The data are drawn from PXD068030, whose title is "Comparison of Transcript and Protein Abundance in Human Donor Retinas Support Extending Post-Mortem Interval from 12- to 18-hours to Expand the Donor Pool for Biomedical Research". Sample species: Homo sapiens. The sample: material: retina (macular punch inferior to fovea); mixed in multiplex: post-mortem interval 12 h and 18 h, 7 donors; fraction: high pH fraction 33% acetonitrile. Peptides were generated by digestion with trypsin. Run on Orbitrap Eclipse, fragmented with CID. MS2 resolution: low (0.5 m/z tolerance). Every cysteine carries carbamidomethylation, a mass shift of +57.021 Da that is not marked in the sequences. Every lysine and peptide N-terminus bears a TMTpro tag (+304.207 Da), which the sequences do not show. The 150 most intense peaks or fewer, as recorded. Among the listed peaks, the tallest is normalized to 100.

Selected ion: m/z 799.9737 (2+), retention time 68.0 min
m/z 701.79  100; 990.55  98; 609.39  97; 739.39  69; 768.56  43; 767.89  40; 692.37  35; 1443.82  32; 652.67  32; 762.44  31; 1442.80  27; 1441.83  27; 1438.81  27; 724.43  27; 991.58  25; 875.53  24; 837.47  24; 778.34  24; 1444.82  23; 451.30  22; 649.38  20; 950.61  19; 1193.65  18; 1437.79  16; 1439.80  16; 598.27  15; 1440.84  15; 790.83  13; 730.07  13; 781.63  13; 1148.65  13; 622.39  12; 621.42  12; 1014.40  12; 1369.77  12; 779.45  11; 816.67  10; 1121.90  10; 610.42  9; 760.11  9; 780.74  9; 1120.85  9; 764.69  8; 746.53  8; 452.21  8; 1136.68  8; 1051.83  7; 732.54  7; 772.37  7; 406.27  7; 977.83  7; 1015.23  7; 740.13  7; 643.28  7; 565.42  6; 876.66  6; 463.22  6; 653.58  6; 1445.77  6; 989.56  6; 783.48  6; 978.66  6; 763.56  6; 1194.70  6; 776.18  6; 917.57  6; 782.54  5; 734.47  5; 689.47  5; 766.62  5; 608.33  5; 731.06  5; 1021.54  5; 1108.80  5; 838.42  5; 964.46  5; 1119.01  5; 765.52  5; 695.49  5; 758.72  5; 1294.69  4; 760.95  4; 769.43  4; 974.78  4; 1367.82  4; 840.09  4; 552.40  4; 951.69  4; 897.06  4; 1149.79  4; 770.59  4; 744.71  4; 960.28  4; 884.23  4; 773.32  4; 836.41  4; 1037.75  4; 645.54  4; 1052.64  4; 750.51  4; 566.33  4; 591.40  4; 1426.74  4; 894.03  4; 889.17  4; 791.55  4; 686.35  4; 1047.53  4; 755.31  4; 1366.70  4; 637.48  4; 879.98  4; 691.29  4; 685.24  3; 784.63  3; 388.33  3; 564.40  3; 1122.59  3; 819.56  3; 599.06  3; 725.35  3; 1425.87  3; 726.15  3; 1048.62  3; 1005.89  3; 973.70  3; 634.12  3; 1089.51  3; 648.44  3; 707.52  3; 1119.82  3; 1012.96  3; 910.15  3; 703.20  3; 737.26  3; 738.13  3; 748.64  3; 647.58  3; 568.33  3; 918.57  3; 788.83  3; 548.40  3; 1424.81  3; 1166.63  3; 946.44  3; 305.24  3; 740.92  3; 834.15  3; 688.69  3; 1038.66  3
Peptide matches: {"TGWLLDGTK": 0.99}
Matched intensity: 33%
Bond coverage: 8 of 8
Precursor neutral mass: 1597.933 Da
Specificity: one end was not made by the enzyme
Annotated peaks:
- y1 +K, 451.30
- y2 +T, 552.40
- y3 +G, 609.39
- y4 +D, 724.43
- y5 +L, 837.47
- y6 +L, 950.61
- y7 +W, 1136.68
- y8 +G, 1193.65
- b1 +T, 406.27
- b2 +G, 463.22
- b3 +W, 649.38
- b4 +L, 762.44
- b5 +L, 875.53
- b6 +D, 990.55
- b7 +G, 1047.53
- b8 +T, 1148.65
- y3-18, 591.40
- a3, 621.42
- precursor-18^2+, 790.83
- y1 iso1, 452.21
- y3 iso1, 610.42
- y4 iso1, 725.35
- b4 iso1, 763.56
- y5 iso1, 838.42
- b5 iso1, 876.66
- y6 iso1, 951.69
- b6 iso1, 991.58
- b8 iso1, 1149.79
- y8 iso1, 1194.70